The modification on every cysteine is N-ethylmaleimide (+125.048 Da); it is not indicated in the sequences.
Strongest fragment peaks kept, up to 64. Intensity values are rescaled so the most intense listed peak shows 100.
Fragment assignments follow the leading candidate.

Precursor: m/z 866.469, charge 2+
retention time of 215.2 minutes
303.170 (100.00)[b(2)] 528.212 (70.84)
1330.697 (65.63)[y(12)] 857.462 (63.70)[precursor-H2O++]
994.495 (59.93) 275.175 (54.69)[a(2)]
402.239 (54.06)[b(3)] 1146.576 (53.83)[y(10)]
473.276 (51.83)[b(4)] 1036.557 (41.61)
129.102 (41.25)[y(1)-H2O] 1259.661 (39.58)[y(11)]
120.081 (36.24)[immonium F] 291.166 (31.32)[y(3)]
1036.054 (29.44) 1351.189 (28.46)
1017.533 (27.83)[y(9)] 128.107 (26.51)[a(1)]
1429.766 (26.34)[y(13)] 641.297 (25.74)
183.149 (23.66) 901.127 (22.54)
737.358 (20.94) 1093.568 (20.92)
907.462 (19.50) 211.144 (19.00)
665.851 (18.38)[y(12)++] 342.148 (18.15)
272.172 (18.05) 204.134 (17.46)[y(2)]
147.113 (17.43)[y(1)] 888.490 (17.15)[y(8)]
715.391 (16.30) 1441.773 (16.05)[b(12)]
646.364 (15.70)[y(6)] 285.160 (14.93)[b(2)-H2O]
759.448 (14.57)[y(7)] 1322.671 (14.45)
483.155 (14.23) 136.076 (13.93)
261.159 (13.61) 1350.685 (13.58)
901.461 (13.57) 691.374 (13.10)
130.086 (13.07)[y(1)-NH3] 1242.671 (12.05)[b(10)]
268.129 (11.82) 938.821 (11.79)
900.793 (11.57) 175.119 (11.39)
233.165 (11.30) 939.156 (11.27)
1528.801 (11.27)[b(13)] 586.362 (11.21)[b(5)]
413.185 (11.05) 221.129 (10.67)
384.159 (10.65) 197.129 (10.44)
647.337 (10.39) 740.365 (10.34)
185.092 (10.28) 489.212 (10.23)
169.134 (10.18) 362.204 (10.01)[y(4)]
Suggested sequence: (ac)-LFVALEEELRQASGK (0.85); or another sequence or form (0.15)
Chemical formula: C77H126N20O25
Bonds covered: 13 of 14
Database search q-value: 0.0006
Precursor neutral mass: 1730.923 Da

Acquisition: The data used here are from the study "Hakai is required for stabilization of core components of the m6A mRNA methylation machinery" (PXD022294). Sampled organism(s): Drosophila melanogaster. Conditions of this sample: strain: S2R+; material: cells; genotype: control knockdown (lacZ dsRNA). Protein digestion was performed with trypsin. Spectra were acquired by HCD fragmentation; the instrument was Q Exactive Plus.